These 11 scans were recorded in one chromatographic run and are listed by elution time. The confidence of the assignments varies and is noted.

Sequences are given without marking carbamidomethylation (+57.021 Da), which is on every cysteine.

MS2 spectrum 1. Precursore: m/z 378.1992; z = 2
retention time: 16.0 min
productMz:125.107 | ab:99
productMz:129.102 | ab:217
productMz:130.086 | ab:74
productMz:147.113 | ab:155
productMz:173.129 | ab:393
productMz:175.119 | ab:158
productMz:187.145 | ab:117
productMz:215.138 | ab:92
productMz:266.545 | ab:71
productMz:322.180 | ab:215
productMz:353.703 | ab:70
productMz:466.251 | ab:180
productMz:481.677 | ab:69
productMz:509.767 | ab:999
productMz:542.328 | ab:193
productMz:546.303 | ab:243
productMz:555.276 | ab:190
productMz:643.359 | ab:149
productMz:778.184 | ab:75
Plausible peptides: no confident match

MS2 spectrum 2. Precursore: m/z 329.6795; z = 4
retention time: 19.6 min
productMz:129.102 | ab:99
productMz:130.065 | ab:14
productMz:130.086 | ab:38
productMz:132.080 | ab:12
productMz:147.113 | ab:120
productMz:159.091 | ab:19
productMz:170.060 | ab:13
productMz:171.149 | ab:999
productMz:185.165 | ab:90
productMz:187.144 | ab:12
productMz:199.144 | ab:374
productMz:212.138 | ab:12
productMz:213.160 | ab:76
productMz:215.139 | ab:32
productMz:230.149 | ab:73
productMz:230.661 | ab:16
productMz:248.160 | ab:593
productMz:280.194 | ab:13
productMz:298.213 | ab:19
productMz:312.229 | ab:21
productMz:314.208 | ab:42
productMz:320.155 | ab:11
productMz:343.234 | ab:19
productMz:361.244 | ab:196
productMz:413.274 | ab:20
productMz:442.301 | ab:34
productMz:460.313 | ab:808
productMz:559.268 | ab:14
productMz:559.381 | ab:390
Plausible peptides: unassigned

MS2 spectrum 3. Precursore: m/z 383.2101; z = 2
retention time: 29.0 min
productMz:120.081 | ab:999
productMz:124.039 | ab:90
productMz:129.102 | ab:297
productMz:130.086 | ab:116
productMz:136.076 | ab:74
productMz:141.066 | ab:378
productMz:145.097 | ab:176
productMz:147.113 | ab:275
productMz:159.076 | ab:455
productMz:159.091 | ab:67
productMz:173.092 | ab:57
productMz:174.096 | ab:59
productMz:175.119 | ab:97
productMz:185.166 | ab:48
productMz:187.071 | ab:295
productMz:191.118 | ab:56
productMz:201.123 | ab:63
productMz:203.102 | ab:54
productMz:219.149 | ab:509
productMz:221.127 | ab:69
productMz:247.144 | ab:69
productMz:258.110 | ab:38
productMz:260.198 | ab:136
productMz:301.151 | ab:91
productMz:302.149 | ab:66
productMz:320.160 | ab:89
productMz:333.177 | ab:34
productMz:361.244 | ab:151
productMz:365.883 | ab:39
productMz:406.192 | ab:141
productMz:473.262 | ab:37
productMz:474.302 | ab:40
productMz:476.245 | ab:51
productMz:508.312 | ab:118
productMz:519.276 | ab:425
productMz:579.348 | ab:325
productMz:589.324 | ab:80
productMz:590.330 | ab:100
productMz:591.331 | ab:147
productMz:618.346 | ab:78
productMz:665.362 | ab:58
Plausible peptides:
1. GEAFTLK [80%]
Fragment assignments:
120.08 imm. F
129.10 y1-H2O
130.09 y1-NH3
147.11 y1
159.08 a2
187.07 b2
258.11 b3
260.20 y2
302.15 AFT-H2O internal
320.16 AFT internal
361.24 y3
508.31 y4
579.35 y5

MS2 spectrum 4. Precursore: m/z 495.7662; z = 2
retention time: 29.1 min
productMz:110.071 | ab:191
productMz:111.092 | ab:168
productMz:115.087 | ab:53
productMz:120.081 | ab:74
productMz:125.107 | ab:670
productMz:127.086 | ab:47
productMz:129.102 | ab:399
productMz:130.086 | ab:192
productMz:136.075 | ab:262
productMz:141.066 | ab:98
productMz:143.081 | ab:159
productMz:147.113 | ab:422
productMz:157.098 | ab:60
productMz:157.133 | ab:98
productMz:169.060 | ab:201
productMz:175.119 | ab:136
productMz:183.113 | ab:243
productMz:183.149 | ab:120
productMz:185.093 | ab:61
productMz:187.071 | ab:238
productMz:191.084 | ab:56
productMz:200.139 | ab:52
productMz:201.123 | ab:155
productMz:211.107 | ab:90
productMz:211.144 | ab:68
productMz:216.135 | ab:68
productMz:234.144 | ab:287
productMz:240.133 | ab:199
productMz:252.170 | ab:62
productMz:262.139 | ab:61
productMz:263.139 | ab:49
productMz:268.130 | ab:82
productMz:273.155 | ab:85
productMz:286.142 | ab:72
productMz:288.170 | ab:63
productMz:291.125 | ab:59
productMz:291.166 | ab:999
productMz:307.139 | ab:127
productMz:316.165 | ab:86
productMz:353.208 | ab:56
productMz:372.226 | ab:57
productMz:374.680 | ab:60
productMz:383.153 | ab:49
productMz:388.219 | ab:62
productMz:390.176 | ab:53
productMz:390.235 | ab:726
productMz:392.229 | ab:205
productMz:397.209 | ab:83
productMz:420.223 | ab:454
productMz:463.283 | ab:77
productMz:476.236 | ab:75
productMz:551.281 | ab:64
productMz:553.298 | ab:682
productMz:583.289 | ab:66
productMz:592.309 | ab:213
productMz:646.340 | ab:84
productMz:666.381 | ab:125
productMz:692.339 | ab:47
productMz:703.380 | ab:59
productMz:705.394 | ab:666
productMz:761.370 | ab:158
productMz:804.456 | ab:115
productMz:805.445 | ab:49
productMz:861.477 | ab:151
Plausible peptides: not identified

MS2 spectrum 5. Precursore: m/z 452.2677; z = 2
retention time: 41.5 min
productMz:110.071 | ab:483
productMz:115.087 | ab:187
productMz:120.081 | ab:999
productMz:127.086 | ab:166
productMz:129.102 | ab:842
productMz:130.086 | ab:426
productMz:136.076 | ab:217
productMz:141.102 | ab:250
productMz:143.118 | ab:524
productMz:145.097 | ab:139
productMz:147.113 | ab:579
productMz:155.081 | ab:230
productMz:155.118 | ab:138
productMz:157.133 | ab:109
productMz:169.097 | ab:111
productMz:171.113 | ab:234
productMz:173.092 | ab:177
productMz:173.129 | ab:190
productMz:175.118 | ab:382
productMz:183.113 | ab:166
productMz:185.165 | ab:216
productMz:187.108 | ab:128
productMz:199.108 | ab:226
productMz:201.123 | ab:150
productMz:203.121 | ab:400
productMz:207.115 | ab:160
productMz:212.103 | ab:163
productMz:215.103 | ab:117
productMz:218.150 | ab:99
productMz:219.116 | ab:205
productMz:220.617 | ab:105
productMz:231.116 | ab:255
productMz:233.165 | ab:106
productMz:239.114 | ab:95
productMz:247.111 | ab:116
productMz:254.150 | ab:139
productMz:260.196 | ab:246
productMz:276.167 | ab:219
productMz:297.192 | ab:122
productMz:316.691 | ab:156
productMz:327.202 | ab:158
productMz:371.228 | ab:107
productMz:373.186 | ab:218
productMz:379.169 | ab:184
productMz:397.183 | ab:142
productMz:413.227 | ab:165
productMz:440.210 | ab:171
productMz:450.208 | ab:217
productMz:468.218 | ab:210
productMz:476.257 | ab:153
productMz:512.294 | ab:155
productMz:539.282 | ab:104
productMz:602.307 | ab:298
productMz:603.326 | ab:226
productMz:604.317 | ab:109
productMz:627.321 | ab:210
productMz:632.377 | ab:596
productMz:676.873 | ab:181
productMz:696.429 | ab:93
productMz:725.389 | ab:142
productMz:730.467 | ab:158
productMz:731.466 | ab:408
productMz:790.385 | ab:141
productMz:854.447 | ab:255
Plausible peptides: unknown

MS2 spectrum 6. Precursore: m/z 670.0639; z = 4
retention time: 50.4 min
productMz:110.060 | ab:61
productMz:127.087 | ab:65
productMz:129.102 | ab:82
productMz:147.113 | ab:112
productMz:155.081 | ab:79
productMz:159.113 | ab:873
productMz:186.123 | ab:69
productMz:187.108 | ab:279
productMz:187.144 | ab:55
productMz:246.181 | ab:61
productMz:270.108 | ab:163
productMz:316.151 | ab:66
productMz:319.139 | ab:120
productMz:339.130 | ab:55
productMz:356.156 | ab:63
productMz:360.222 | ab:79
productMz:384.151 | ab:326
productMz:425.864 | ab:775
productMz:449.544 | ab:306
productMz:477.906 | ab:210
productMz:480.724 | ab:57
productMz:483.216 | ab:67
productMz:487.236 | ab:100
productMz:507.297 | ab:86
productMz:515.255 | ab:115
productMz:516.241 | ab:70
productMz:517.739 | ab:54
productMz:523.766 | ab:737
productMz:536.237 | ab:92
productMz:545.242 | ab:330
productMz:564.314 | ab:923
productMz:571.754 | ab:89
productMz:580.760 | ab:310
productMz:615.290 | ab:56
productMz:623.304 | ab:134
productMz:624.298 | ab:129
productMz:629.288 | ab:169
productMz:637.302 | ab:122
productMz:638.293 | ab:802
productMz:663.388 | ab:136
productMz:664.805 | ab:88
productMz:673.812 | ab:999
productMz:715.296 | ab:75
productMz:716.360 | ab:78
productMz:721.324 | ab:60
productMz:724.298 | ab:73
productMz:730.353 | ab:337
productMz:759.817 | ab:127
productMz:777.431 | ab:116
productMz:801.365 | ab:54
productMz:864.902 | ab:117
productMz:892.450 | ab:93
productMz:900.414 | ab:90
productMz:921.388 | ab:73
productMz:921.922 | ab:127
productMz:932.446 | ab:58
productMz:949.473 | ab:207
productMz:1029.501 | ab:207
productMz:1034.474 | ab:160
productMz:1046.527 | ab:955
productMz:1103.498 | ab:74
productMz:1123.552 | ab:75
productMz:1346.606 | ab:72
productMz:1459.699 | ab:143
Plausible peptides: no confident match

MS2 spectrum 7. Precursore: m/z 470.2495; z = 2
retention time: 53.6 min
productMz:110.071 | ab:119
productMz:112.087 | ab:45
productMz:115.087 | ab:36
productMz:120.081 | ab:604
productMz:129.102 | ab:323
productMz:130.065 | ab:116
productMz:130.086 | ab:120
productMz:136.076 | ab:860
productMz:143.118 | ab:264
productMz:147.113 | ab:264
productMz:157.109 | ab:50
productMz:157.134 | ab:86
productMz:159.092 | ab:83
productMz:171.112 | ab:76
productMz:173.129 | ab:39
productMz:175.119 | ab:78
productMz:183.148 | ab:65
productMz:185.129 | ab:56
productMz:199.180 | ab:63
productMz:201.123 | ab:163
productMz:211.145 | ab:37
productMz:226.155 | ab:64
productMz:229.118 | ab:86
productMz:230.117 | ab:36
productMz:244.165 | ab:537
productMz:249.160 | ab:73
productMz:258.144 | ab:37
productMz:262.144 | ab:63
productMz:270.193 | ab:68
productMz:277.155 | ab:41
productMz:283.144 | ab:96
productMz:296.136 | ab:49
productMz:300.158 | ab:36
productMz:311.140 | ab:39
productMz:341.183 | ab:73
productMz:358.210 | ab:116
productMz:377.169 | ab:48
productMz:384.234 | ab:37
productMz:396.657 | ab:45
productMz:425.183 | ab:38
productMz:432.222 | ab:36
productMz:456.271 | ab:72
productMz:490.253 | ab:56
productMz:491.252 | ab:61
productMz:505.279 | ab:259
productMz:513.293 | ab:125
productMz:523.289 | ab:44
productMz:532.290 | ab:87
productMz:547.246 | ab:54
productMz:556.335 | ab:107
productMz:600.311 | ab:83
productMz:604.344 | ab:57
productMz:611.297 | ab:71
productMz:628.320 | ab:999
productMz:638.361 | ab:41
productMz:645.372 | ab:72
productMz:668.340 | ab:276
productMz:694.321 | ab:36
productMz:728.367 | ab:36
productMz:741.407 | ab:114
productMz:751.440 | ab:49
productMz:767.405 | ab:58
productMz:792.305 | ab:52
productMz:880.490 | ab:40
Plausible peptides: not identified

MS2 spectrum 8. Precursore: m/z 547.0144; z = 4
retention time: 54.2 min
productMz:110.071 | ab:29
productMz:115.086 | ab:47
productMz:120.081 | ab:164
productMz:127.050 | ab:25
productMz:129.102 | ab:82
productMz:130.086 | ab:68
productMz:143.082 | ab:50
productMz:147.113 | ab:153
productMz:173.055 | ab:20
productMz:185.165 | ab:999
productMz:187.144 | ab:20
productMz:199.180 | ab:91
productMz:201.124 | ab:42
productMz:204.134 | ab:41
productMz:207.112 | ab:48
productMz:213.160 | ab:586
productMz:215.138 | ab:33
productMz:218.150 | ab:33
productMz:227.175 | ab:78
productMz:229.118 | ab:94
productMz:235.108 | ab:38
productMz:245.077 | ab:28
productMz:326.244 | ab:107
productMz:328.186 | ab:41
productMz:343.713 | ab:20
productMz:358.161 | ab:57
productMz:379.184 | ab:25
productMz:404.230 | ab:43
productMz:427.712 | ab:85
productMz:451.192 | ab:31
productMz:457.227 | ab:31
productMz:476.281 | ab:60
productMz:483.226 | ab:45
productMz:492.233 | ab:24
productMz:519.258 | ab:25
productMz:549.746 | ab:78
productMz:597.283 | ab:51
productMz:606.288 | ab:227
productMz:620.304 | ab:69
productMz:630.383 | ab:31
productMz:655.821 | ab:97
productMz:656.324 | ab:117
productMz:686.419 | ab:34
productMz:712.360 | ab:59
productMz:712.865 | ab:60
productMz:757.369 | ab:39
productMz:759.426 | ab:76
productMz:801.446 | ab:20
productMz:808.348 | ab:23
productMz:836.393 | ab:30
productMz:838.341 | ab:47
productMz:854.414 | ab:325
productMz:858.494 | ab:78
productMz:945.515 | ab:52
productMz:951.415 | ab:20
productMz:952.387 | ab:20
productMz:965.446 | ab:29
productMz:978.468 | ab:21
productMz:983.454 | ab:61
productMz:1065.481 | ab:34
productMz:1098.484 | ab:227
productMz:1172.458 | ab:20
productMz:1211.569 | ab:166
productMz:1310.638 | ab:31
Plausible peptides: unassigned
Some peaks fit a peptide that may have been co-isolated: VLLVIDEPHTDWAK/3 at m/z 545.96, with y1 147.11, b2 213.16, y2 218.15, b3 326.24, y3 404.23, y4 519.26, y5 620.30, y7 854.41, y8 983.45, y9 1098.48, y10 1211.57, y11 1310.64

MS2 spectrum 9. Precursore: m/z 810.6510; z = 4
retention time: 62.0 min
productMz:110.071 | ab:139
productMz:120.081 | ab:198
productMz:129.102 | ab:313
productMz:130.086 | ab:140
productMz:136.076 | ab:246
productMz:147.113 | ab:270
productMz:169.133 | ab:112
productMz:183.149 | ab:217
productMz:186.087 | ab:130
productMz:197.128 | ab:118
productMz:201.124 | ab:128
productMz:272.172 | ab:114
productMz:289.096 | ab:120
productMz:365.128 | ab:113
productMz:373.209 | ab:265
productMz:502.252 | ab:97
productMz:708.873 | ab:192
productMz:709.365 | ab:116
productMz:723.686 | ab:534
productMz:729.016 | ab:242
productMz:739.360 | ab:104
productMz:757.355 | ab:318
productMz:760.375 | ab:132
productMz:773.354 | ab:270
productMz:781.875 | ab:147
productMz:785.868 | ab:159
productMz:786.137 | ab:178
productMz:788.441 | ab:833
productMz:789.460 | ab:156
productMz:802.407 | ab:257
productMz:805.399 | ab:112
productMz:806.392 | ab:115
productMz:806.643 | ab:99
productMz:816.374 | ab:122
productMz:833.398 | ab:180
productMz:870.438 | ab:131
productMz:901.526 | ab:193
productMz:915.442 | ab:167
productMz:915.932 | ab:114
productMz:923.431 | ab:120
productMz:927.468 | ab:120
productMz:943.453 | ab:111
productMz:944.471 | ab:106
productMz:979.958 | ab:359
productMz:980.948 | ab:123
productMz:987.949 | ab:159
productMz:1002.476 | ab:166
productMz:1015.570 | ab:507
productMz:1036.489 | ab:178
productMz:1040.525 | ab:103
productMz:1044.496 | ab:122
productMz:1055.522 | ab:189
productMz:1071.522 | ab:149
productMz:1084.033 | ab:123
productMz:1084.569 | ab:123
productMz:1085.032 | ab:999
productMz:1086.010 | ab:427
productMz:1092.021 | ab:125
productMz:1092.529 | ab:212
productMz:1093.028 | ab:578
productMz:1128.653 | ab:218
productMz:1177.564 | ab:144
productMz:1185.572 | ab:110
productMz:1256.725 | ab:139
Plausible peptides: not identified

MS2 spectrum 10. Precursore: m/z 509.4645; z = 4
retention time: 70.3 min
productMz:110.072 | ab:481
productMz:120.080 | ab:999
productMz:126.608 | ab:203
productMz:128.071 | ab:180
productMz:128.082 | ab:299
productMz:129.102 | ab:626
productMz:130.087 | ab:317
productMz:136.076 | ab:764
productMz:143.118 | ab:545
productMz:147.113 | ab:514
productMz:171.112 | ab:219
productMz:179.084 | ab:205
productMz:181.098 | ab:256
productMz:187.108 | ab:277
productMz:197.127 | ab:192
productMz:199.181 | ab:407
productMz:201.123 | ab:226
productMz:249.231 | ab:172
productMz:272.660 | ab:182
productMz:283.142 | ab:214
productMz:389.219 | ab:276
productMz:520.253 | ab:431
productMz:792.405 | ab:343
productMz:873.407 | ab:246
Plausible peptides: unassigned

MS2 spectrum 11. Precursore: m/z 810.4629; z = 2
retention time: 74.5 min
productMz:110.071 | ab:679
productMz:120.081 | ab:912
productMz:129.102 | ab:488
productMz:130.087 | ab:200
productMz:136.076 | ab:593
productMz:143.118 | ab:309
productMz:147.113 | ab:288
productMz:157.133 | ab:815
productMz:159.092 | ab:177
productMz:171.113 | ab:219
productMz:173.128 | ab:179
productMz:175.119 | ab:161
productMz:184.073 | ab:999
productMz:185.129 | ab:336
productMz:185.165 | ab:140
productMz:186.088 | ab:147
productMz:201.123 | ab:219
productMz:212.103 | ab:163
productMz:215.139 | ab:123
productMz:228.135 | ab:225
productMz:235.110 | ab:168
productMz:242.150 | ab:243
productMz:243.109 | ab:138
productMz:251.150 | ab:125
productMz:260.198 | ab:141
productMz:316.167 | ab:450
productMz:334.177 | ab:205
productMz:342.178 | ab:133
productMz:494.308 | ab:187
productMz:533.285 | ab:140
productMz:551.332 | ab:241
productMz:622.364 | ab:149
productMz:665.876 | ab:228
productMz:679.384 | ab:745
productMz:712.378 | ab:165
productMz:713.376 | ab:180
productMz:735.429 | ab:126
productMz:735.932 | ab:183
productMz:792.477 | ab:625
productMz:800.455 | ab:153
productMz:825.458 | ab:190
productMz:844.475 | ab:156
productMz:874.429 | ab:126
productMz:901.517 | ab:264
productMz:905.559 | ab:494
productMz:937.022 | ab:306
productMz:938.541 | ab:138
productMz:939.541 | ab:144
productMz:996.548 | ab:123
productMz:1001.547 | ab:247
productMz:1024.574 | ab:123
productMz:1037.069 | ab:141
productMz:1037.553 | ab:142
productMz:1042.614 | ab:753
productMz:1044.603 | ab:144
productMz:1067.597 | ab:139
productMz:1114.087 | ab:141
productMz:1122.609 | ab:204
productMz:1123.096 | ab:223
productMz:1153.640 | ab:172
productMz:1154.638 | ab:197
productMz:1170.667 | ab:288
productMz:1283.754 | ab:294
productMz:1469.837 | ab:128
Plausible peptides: none found

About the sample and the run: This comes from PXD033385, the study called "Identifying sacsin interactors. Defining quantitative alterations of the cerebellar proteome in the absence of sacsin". Species listed for the study: Homo sapiens and Mus musculus. Experimental condition: strain: C57BL/6; material: cerebellum; genotype: Sacs knockout; extract: whole tissue lysate (8 M urea); method: Orbitrap Exploris 480. Protease: trypsin. MS/MS fragmentation: HCD.